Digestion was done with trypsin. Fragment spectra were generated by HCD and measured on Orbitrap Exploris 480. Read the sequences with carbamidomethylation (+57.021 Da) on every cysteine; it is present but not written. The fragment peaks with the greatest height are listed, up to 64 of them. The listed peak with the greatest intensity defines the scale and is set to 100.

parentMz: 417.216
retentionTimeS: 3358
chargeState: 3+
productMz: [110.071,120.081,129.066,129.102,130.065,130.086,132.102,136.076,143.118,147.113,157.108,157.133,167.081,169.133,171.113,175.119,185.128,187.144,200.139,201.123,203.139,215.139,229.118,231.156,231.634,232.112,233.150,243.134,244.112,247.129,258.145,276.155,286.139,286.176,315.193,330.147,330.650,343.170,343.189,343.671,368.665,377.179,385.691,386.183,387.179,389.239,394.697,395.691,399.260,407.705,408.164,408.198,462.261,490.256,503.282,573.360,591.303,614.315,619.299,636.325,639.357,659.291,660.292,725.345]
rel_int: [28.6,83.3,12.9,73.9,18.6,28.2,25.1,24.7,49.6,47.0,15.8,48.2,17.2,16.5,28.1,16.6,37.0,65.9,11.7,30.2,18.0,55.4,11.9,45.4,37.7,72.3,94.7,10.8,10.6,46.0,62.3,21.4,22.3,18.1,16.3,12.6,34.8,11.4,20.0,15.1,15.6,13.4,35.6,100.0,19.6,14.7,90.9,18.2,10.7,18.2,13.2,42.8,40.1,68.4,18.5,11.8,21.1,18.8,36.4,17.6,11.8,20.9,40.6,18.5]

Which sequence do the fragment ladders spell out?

The precursor at m/z 417.216, charge 3+, has a neutral mass of 1248.626 Da.

y-ion ladder, read starting at the C-terminus, from H2O plus a proton (19.018):
y1 147.113: +128.095 = K
y2 276.155: +129.042 = E
y3 389.239: +113.084 = L/I
y4 503.282: +114.043 = N
Gap between the last y ion and the whole peptide (MH+): 746.35 = unidentified residues

The b ions, taken from the N-terminus, build up from a proton (1.007):
b2 343.189: +342.182 = a gap that fits R + W (order open)
b3 490.256: +147.067 = F
b4 619.299: +129.043 = E

Across the two ladders, b 619.299 to the complement of y 503.282: 128.06 = Q

Result: [342.182 Da]FEQNLEK, incomplete where a mass is shown. Read L as L or I.

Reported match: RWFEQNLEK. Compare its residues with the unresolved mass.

342.182: RW, 342.180 by calculation
Its calculated mass is 1248.625 Da, and the precursor gives 1248.626.

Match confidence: almost certain
Matched peaks:
120.081 → imm. F
129.102 → y1-H2O+
490.256 → b3+
258.145 → y2-H2O+
147.113 → y1+
462.261 → a3+
619.299 → b4+
130.086 → y1-NH3+
276.155 → y2+
591.303 → a4+
343.189 → b2+
614.315 → y5-NH3+
503.282 → y4+
315.193 → a2+
389.239 → y3+